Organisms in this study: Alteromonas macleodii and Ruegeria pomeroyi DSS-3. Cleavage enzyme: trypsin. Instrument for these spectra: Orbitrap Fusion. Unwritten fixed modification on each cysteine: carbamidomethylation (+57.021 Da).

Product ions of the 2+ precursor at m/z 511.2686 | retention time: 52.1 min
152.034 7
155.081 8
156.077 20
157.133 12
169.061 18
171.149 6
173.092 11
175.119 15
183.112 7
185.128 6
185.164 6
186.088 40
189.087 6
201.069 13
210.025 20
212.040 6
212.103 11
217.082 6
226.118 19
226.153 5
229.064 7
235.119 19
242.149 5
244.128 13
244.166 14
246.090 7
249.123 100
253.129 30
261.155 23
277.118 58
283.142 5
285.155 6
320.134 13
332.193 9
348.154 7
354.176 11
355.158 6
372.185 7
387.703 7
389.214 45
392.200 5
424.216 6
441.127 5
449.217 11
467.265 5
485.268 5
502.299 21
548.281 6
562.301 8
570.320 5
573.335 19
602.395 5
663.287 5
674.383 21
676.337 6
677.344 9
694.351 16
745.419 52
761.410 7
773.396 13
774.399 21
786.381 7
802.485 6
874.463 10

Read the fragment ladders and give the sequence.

The precursor m/z of 511.2686 at charge 2+ translates to a neutral mass of 1020.523 Da.

Series: y; read from: C-terminus; start: water plus a proton (19.018):
y2 261.155: +242.137 = perhaps E + L/I, or K + N (order unknown)
y3 332.193: +71.038 = A
y4 389.214: +57.021 = G
y5 502.299: +113.085 = L/I
y6 573.335: +71.036 = A
y7 674.383: +101.048 = T
y8 745.419: +71.036 = A
y9 874.463: +129.044 = E
Delta mass, final y ion to intact peptide (MH+): 147.07 = F

The b series is read from the N-terminus and starts from a proton (1.007):
b2 277.118: +276.111 = perhaps E + F (order unknown)
b3 348.154: +71.036 = A

So far the sequence reads FEATALGA{242.137}, with masses in place of the unread parts. L is written for L/I.

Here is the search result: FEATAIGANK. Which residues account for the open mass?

242.137 Da is NK, whose residues add up to 242.138.
The peptide's calculated mass is 1020.524 Da.

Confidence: 99%
Marked peaks: a2 = 249.123; b2 = 277.118; y8 = 745.419; y4 = 389.214; internal AN = 186.088; y2 = 261.155; y5 = 502.299; y7 = 674.383; y6 = 573.335; y2-NH3 = 244.128; internal AI-CO = 157.133; internal AT = 173.092; y9 = 874.463; y3 = 332.193; internal AT-H2O = 155.081; y4-NH3 = 372.185; b3 = 348.154; internal AI = 185.128; y5-NH3 = 485.268; internal AIG = 242.149